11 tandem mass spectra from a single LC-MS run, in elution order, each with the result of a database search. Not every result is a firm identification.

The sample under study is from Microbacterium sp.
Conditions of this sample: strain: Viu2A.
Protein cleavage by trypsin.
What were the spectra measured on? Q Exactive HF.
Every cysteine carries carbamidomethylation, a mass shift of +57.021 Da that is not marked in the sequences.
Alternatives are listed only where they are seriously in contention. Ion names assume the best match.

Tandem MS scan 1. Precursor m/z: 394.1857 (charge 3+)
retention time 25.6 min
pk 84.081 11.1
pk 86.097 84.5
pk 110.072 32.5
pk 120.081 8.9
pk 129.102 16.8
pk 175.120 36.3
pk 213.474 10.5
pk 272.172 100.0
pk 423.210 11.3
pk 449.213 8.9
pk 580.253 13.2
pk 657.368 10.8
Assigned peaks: 175.120: y1; 272.172: y2; 449.213: b3; 580.253: b4
Putative peptide: YREMVDDPR, probability 99%
Matched intensity: 46%
Residues whose order the peaks leave open: Y1-E3, V5-D7

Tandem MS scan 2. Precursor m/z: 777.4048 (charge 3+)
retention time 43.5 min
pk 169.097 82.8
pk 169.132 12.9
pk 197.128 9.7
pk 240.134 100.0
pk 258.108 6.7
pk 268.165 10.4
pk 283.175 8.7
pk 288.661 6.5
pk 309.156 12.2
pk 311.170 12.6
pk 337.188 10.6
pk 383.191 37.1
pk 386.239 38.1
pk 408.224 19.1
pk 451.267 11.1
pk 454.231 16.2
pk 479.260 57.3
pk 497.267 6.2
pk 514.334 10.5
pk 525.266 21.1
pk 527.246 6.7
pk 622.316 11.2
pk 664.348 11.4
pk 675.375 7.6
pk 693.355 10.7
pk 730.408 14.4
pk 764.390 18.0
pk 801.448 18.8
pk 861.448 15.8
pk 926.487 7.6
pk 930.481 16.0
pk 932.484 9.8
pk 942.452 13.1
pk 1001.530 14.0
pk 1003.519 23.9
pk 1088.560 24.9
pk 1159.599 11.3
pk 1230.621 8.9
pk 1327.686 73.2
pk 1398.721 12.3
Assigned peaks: 169.097: b2; 169.132: internal-PV-CO; 197.128: internal-PV; 240.134: b3; 258.108: internal-ADA; 268.165: internal-APV; 311.170: internal-AAPA; 337.188: b4; 383.191: internal-PVAD; 386.239: y4; 408.224: b5; 451.267: a6; 454.231: internal-PVADA; 479.260: b6; 514.334: y5; 525.266: internal-PVADAA; 527.246: internal-PAASAE; 664.348: y14++; 675.375: b8; 730.408: y7; 801.448: y8; 861.448: b10; 926.487: y20++; 930.481: y9; 932.484: b11; 1001.530: y10; 1003.519: b12; 1088.560: y11; 1159.599: y12; 1230.621: y13; 1327.686: y14; 1398.721: y15
Putative peptide: PAAPAAPVADAAPAASAEASEKPAAK, probability 90%
Matched intensity: 89%
Residues whose order the peaks leave open: P1-A2, P7-V8, A9-D10, S20-E21, P23-K26

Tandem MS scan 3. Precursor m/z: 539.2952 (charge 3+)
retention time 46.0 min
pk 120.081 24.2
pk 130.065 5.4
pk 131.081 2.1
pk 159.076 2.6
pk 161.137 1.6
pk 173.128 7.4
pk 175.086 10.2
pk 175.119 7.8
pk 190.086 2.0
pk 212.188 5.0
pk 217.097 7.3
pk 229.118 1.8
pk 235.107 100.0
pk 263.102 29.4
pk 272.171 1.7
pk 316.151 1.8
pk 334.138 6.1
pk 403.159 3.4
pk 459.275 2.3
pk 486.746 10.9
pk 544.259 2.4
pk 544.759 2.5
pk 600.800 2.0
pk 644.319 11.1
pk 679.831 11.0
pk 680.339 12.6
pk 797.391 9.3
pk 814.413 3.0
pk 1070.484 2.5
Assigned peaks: no ion series assigned
Putative peptide: no confident match

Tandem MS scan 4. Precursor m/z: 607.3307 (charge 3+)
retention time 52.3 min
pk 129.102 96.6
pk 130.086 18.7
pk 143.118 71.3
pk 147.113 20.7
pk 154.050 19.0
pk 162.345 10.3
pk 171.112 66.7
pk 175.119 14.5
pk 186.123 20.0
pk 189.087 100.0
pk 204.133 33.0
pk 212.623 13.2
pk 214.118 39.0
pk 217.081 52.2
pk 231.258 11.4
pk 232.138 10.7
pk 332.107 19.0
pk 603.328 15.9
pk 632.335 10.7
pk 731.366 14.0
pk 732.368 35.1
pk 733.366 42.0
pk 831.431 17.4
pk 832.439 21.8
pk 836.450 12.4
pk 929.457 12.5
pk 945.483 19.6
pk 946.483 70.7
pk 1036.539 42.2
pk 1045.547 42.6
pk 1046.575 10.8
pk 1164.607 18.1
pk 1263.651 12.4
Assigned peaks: no ion series assigned
Putative peptide: not identified

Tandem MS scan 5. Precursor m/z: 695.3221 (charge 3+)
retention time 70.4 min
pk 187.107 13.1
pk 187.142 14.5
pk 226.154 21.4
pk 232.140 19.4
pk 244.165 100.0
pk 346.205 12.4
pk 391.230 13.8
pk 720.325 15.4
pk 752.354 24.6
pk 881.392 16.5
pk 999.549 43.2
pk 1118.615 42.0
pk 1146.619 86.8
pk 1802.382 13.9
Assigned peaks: 346.205: y3; 720.325: b7; 752.354: y7; 881.392: y8
Putative peptide: LGYAEADPTADVEGYDAAQK, probability 60%; or something unlisted, probability 40%

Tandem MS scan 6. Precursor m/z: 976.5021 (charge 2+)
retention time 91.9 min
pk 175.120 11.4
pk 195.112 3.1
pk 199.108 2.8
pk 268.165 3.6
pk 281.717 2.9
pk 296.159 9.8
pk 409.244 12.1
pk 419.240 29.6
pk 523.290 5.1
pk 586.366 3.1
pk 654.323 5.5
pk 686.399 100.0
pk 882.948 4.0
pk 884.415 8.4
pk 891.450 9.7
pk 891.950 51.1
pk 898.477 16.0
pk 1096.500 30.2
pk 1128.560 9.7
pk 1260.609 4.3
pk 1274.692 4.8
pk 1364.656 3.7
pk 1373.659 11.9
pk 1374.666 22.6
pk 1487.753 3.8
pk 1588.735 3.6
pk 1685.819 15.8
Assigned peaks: 175.120: y1; 195.112: internal-PP; 199.108: internal-PT; 268.165: b3; 296.159: internal-PPT; 409.244: internal-PPTI; 419.240: y3; 523.290: internal-PPTIN; 654.323: internal-PPTINM; 686.399: y6; 882.948: y16-NH3++; 891.450: y16++; 898.477: y8; 1128.560: y10; 1373.659: y12
Putative peptide: VAPPTINMTEPDPAVPFR, probability 90%
Matched intensity: 60%
Residues whose order the peaks leave open: V1-A2, P4-I6, N7-M8, T9-E10, P11-D12, P13-V15, P16-F17

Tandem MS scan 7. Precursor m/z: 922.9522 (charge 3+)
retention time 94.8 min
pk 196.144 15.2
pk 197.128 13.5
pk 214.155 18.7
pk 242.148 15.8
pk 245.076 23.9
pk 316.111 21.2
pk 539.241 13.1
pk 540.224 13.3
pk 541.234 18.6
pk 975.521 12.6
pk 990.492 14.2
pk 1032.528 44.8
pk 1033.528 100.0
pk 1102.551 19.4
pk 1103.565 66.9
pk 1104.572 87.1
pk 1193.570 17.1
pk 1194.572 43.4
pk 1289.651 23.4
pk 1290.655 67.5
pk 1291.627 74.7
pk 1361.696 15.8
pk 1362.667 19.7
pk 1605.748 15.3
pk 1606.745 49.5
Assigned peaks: no ion series assigned
Putative peptide: no reliable match

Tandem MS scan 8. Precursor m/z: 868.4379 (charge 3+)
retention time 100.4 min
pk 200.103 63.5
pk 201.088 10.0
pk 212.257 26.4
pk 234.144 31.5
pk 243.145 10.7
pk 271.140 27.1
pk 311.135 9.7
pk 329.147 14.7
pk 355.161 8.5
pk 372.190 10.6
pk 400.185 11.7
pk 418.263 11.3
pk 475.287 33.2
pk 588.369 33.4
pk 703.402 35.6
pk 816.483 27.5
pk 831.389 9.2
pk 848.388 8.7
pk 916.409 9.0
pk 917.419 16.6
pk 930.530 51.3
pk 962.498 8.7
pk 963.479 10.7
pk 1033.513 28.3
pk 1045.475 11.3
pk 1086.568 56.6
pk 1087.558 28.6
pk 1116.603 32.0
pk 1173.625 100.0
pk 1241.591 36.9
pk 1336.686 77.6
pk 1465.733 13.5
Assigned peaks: no ion series assigned
Putative peptide: unassigned
Several fragments fit a peptide of similar m/z: AGAAEYGWNIDLGAISK, charge 2, m/z 868.44; its peaks: 200.103: b3; 234.144: y2; 271.140: b4; 400.185: b5; 418.263: y4; 475.287: y5; 588.369: y6; 703.402: y7; 816.483: y8; 930.530: y9; 1116.603: y10; 1173.625: y11; 1336.686: y12; 1465.733: y13

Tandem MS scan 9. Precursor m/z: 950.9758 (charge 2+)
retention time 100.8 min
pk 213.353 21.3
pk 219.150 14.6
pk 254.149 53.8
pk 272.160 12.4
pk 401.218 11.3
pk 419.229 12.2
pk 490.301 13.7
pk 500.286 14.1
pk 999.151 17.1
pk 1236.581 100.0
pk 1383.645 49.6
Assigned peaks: 254.149: b3-H2O; 272.160: b3; 401.218: b4-H2O; 419.229: b4; 500.286: b5-H2O; 1236.581: y11; 1383.645: y12
Putative peptide: ATVFVFPDLNTGNNTYK, probability 90%
Matched intensity: 79%
Residues whose order the peaks leave open: A1-V3, P7-K17

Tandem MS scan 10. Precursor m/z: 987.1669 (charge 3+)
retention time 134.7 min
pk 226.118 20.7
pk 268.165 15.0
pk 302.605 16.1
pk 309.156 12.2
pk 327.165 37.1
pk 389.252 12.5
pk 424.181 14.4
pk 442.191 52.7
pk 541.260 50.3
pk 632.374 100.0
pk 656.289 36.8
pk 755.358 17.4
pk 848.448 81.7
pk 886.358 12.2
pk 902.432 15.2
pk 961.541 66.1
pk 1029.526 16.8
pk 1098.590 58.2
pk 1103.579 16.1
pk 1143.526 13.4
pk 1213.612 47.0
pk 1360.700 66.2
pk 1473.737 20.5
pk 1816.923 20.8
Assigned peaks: 226.118: internal-PAG; 268.165: b3; 327.165: internal-PAGT; 389.252: y3; 442.191: internal-PAGTD; 541.260: b6; 632.374: y6; 755.358: b8; 848.448: y8; 902.432: b9; 961.541: y9; 1029.526: y19++; 1098.590: y10; 1213.612: y11; 1360.700: y12; 1816.923: y16
Putative peptide: VPAGTDVDFGALTNQLFDHLTDSGVTLR, probability 90%
Matched intensity: 83%
Protein match: Probable malate:quinone oxidoreductase (mqo, A0A4Y4B1B1)
Residues whose order the peaks leave open: V1-A3, G4-D6, V7-D8, G10-L12, T13-L16, T21-D22, S23-V25, T26-R28

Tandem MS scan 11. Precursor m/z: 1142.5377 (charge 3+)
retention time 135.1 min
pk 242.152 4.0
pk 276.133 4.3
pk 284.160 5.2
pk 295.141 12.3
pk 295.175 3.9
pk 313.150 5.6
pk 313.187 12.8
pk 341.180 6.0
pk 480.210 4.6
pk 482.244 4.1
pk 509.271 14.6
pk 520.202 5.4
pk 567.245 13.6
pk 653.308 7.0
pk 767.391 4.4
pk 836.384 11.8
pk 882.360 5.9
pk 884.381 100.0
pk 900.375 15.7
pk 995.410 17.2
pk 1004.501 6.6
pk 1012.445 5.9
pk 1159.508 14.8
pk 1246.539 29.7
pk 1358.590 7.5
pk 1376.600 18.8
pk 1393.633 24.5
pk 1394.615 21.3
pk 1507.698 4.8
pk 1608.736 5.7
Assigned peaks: no ion series assigned
Putative peptide: unidentified